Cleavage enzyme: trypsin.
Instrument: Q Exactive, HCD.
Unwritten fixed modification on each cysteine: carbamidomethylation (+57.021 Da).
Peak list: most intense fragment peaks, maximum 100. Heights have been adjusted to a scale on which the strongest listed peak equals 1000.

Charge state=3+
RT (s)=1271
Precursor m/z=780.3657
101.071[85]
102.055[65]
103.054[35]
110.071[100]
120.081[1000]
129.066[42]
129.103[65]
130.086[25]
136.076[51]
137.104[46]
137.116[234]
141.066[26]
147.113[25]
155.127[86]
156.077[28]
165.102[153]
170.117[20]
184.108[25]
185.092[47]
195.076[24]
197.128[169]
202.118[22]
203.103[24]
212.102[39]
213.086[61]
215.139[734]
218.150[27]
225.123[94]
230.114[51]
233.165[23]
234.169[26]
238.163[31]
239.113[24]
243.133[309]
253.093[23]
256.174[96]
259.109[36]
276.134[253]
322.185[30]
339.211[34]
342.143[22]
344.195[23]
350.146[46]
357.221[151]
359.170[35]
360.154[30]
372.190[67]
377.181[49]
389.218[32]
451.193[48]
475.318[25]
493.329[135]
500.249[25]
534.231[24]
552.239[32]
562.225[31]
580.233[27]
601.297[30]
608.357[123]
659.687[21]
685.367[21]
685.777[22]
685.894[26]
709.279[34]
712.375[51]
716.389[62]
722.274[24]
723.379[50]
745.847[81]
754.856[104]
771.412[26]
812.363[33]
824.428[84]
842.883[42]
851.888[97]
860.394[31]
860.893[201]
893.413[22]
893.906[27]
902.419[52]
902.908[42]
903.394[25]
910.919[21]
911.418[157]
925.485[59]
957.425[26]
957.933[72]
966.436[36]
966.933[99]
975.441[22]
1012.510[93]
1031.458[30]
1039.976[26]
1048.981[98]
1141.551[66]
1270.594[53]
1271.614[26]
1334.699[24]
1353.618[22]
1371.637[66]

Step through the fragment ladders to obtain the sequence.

With a charge of 3+, the precursor at m/z 780.3657 amounts to 2338.075 Da as a neutral molecule.

The y ladder begins at 19.018 (water plus a proton) and is read from the C-terminus:
y1 155.127: +136.109 = K(+8.01)
y2 256.174: +101.047 = T
y3 357.221: +101.047 = T
y4 493.329: +136.108 = K(+8.01)
y5 608.357: +115.028 = D
y6 723.379: +115.022 = D
y7 824.428: +101.049 = T
y8 925.485: +101.057 = T
y9 1012.510: +87.025 = S
y10 1141.551: +129.041 = E
y11 1270.594: +129.043 = E
y12 1371.637: +101.043 = T
Subtract the last y ion from the whole peptide (MH+): 967.45 = unidentified residues

Partial sequence: <gap 967.45>TEESTTDDK[Label:13C(6)15N(2)]TTK[Label:13C(6)15N(2)].

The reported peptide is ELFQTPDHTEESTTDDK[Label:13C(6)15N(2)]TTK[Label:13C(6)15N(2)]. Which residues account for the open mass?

The gap of 967.45 is ELFQTPDH, calculated 967.440.
Total: 2338.078 Da calculated, 2338.075 Da from the precursor.

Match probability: 99%
Fragment annotation: y1 = 155.127 | y2 = 256.174 | y3 = 357.221 | y4 = 493.329 | y5 = 608.357 | y6 = 723.379 | y7 = 824.428 | y8 = 925.485 | y9 = 1012.510 | y10 = 1141.551 | y11 = 1270.594 | y12 = 1371.637 | y13(2+) = 754.856 | y14(2+) = 812.363 | y15(2+) = 860.893 | y16(2+) = 911.418 | y17(2+) = 975.441 | y18(2+) = 1048.981 | b2 = 243.133 | y1-18 = 137.116 | y2-18 = 238.163 | y3-18 = 339.211 | y4-18 = 475.318 | y13-18(2+) = 745.847 | y15-18(2+) = 851.888 | y16-18(2+) = 902.419 | y16-17(2+) = 902.908 | y17-18(2+) = 966.436 | y17-17(2+) = 966.933 | y18-18(2+) = 1039.976 | b2-18 = 225.123 | b3-18 = 372.190 | b4-18 = 500.249 | b5-18 = 601.297 | a1 = 102.055 | a2 = 215.139 | internal PD-28 = 185.092 | internal QT-28 = 202.118 | internal TT = 203.103 | internal QT-18 = 212.102 | internal PD = 213.086 | internal QT = 230.114 | internal HT = 239.113 | internal DH = 253.093 | internal FQ = 276.134 | internal PDH = 350.146 | internal FQT-18 = 359.170 | internal FQT = 377.181 | internal LFQ = 389.218 | internal TPDH = 451.193 | internal PDHTE = 580.233 | internal PDHTEE = 709.279 | imm. Q = 101.071 | imm. H = 110.071 | imm. F = 120.081